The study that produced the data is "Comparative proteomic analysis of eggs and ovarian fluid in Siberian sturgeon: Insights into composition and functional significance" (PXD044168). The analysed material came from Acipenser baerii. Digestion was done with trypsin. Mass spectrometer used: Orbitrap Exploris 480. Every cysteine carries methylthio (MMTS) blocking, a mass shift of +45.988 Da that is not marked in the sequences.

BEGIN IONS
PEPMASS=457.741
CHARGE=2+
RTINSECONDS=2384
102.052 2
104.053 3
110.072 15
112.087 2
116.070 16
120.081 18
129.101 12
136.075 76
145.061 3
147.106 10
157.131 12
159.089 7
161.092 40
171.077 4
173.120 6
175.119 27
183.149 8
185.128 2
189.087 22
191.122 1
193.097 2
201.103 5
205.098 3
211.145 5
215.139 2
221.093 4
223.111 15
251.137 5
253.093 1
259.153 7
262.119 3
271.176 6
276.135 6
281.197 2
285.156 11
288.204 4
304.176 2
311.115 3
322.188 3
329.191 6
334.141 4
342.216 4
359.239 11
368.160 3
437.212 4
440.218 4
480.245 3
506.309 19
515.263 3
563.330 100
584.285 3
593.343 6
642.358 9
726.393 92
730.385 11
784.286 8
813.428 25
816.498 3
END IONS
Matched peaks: [(563.330, "y5"), (726.393, "y6"), (136.075, "imm Y"), (161.092, "a2"), (175.119, "y1"), (813.428, "y7"), (189.087, "b2"), (506.309, "y4"), (120.081, "imm F"), (359.239, "y3"), (276.135, "GFA internal"), (271.176, "y2-NH3"), (288.204, "y2"), (342.216, "y3-NH3"), (334.141, "b3-H2O"), (171.077, "b2-H2O"), (221.093, "YG internal"), (205.098, "GF internal"), (368.160, "YGF internal"), (185.128, "AL internal"), (193.097, "YG-CO internal"), (112.087, "imm R-NH3")]
First choice: TSYGFALR
How sure: very high, 99%
PTMs: none; Theoretical neutral mass: 913.4658 Da; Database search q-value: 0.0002; Source protein: Zona pellucida sperm-binding protein 3 (ZP3, A0AAD8CSB6); Protein positions: 244-251; Order not shown by the fragments: none